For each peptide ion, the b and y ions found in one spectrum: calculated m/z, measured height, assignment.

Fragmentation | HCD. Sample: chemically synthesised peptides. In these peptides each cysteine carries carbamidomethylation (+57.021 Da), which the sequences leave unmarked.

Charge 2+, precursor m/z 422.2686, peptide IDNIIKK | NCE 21
147.113 250 y1
229.118 519 b2
275.208 160 y2
308.213 300 y5^2
343.161 200 b3
365.727 180 y6^2
388.292 240 y3
456.245 260 b4
501.376 110 y4
569.329 110 b5
615.419 839 y5
697.424 20 b6
730.446 999 y6

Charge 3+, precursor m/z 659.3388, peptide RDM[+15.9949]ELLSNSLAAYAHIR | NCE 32
175.119 80 y1
213.135 30 y3^2
248.653 20 y4^2
274.610 20 b4^2
288.203 50 y2
330.185 80 y5^2
331.152 110 b5^2
365.703 80 y6^2
387.694 70 b6^2
401.222 90 y7^2
419.171 10 b3
425.262 130 y3
431.210 50 b7^2
457.764 30 y8^2
488.232 20 b8^2
496.299 260 y4
501.280 30 y9^2
531.748 360 b9^2
548.213 140 b4
588.290 10 b10^2
623.808 30 b11^2
659.362 470 y5
661.297 290 b5
730.399 619 y6
774.381 370 b6
776.377 40 b14^2
801.437 999 y7
861.413 150 b7
914.521 170 y8
975.456 100 b8
1001.553 100 y9
1062.488 250 b9
1115.596 40 y10
1175.573 40 b10
1202.628 40 y11
1246.610 20 b11
1317.647 20 b12

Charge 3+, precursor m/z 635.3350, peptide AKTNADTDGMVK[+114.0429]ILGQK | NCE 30
147.113 609 y1
200.139 400 b2
275.171 90 y2
301.187 80 b3
332.193 969 y3
400.753 170 y6^2
445.277 709 y4
450.287 390 y7^2
503.219 80 b10^2
515.807 60 y8^2
544.318 70 y9^2
558.361 829 y5
601.294 140 b6
673.822 90 b12^2
702.342 130 b7
709.869 70 y12^2
730.364 70 b13^2
745.388 130 y13^2
786.906 140 b14^2
800.499 999 y6
815.417 70 b15^2
817.369 170 b8
852.933 270 y15^2
874.390 440 b9
899.567 460 y7
1005.431 549 b10
1030.608 60 y8
1087.629 110 y9
1104.499 280 b11

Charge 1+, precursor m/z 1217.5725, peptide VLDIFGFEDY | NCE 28
182.081 70 y1
213.160 100 b2
297.108 80 y2
328.187 999 b3
426.151 100 y3
441.271 410 b4
573.219 80 y4
588.339 230 b5
630.241 70 y5
645.361 200 b6
777.309 340 y6
792.429 160 b7
890.393 50 y7
921.472 80 b8
1005.420 10 y8
1036.499 70 b9

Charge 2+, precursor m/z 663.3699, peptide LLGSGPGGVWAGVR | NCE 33
175.119 360 y1
227.175 380 b2
284.197 80 b3
331.209 90 y3
402.246 110 y4
449.748 320 y9^2
478.259 160 y10^2
550.286 60 y12^2
588.325 420 y5
606.828 60 y13^2
687.394 130 y6
744.415 120 y7
801.437 230 y8
898.489 729 y9
955.511 500 y10
1042.543 270 y11
1099.564 999 y12
1212.648 60 y13

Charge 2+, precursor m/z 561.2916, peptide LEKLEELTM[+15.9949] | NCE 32
166.053 999 y1
243.134 160 b2
267.101 709 y2
371.229 100 b3
380.185 60 y3
484.313 150 b4
509.228 20 y4
613.356 210 b5
742.398 150 b6
855.482 100 b7
879.449 100 y7
956.530 40 b8
1008.492 50 y8

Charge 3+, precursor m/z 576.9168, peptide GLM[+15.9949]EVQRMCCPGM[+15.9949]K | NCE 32
147.113 288 y1
171.113 442 b2
294.148 38 y2
318.148 173 b3
351.170 38 y3
447.191 115 b4
448.222 327 y4
528.216 230 y8^2
561.249 38 b9^2
592.246 538 y9^2
608.253 115 y5
641.780 538 y10^2
706.301 941 y11^2
768.284 38 y6
779.819 999 y12^2
1183.484 38 y9

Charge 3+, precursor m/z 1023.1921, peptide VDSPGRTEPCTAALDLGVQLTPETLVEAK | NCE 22
785.862 250 b15^2
842.400 500 b8
870.915 500 b17^2
886.488 749 y8
920.449 500 b18^2
984.478 500 b19^2
987.536 999 y9
1041.020 500 b20^2
1091.544 500 b21^2
1100.620 500 y10
1228.678 500 y11

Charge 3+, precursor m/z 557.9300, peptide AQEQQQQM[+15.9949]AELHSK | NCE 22
200.103 380 b2
234.145 30 y2
329.146 80 b3
371.204 10 y3
416.205 20 y7^2
457.204 40 b4
480.234 40 y8^2
484.288 20 y4
544.264 40 y9^2
585.263 40 b5
608.293 100 y10^2
613.330 30 y5
672.322 150 y11^2
684.367 80 y6
713.321 30 b6
719.823 50 b12^2
736.844 999 y12^2
800.873 20 y13^2
831.403 70 y7
841.380 40 b7
959.461 20 y8

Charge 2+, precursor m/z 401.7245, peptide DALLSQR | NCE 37
175.119 420 y1
187.071 410 b2
252.150 30 y4^2
300.155 60 b3
303.178 80 y2
390.210 819 y3
503.294 999 y4
616.378 380 y5

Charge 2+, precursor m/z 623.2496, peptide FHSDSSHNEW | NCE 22
205.097 40 y1
285.135 689 b2
334.140 40 y2
372.167 60 b3
399.662 20 b7^2
448.183 70 y3
456.683 100 b8^2
487.194 40 b4
521.205 999 b9^2
549.715 320 y9^2
574.226 20 b5
585.242 40 y4
661.258 20 b6
672.274 20 y5
759.306 40 y6
798.317 80 b7
874.333 60 y7
912.359 70 b8
961.365 649 y8
1041.402 60 b9

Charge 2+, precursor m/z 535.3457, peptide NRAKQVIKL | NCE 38
132.102 37 y1
260.197 724 y2
271.151 112 b2
299.675 112 b5^2
342.188 100 b3
349.209 375 b6^2
373.281 62 y3
405.751 62 b7^2
469.798 150 b8^2
470.283 362 b4
598.342 400 b5
697.410 899 b6
810.494 999 b7

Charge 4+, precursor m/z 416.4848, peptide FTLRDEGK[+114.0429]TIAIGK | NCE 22
147.113 80 y1
159.113 30 y3^2
194.631 40 y4^2
204.134 529 y2
249.123 290 b2
301.697 30 y6^2
317.218 380 y3
344.201 340 y9^3
388.255 999 y4
425.895 80 b10^3
472.272 400 y12^3
501.340 270 y5
505.954 509 y13^3
581.796 100 b9^2
602.387 250 y6
633.336 60 b5
651.362 40 y11^2
762.378 50 b6

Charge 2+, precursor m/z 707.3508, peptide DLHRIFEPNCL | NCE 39
132.102 160 y1
229.118 100 b2
292.133 669 y2
318.185 130 b5^2
366.177 320 b3
391.719 100 b6^2
406.175 100 y3
456.240 300 b7^2
503.228 210 y4
504.767 160 b8^2
522.278 739 b4
561.788 30 b9^2
635.362 280 b5
782.431 330 b6
911.473 999 b7
1008.526 50 b8
1048.524 50 y8
1122.569 270 b9